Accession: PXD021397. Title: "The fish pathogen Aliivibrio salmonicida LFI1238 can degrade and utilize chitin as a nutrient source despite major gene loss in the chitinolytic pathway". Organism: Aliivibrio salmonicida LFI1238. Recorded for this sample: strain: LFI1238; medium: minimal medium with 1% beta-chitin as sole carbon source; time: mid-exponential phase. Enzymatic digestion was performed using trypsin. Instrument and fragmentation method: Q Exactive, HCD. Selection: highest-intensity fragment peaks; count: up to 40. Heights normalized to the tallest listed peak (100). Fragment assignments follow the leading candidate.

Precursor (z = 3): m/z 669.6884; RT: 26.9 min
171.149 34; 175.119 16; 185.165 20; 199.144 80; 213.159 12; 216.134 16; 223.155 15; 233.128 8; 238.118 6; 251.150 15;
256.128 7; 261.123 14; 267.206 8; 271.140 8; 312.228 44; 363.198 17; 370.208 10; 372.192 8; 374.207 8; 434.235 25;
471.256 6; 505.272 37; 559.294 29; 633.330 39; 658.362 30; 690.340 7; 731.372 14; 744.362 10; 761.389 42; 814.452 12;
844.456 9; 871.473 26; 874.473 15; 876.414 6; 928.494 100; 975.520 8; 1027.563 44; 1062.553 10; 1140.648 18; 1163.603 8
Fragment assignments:
175.119  y(1)
216.134  b(2)
233.128  int(PY-28)
238.118  int(PSA-18)
256.128  int(PSA)
261.123  int(PY)
271.140  int(QAA)
363.198  y(3)
370.208  int(LQQ)
372.192  y(7)-18^2
374.207  int(PYI)
434.235  y(4)
471.256  b(5)
505.272  y(5)
633.330  y(6)
731.372  b(7)
744.362  y(7)-17
761.389  y(7)
844.456  b(8)
874.473  y(8)
975.520  y(9)
1062.553  y(10)
1163.603  y(11)
Assignment: SKPSAPYITSTLQQAASTR
Posterior probability: 99%
Modifications: none; Chemical formula: C86H143N25O30; Calculated mass: 2006.0433 Da; Mass error: +0.1 ppm; Intensity explained: 40%; Bond coverage: 13 of 18; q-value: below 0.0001; Neutral mass: 2006.043 Da
Likely also present: VVIVGGGVVGANAAR [z=2] - b(2) 199.144, b(3) 312.228, y(6) 559.294, y(7) 658.362, y(9) 814.452, y(10) 871.473, y(11) 928.494, y(12) 1027.563, y(13) 1140.648